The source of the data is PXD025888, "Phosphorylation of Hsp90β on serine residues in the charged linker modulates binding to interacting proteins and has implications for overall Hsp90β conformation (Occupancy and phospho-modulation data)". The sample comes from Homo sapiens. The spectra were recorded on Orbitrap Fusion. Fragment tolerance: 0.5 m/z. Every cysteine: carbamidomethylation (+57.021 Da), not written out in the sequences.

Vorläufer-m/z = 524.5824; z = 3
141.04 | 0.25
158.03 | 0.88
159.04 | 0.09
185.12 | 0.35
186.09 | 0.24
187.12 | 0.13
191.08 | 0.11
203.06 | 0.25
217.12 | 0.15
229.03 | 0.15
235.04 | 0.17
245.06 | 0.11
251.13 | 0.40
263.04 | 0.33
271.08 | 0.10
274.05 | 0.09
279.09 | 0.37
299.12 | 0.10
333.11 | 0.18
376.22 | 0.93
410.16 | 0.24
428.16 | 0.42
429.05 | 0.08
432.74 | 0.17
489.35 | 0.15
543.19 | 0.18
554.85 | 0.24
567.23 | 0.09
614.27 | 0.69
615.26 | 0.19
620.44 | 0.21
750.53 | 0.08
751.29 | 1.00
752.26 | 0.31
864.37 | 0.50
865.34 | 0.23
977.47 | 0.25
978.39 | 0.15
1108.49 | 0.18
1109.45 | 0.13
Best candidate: NAFMMLIHADQDR[Label:13C(6)15N(4)] (prob. 0.99)
Formula: C60[13C]6H104N16[15N]4O20S2; Precursor mass error: -0.4 ppm; Matched intensity: 75%; Backbone bonds with an ion: 9 of 12
Peaks accounted for: 185.12 is y1 +R[Label:13C(6)15N(4)]; 428.16 is y3 +QD; 543.19 is y4 +D; 614.27 is y5 +A; 751.29 is y6 +H; 376.22 is y6(2+); 251.13 is y6(3+); 864.37 is y7 +I; 432.74 is y7(2+); 977.47 is y8 +L; 489.35 is y8(2+); 1108.49 is y9 +M; 554.85 is y9(2+); 620.44 is y10(2+) +M; 333.11 is b3 +NAF; 410.16 is y3-H2O; 158.03 is a2; 567.23 is a5; 429.05 is y3 M+1; 615.26 is y5 M+1; 752.26 is y6 M+1; 865.34 is y7 M+1; 978.39 is y8 M+1; 1109.45 is y9 M+1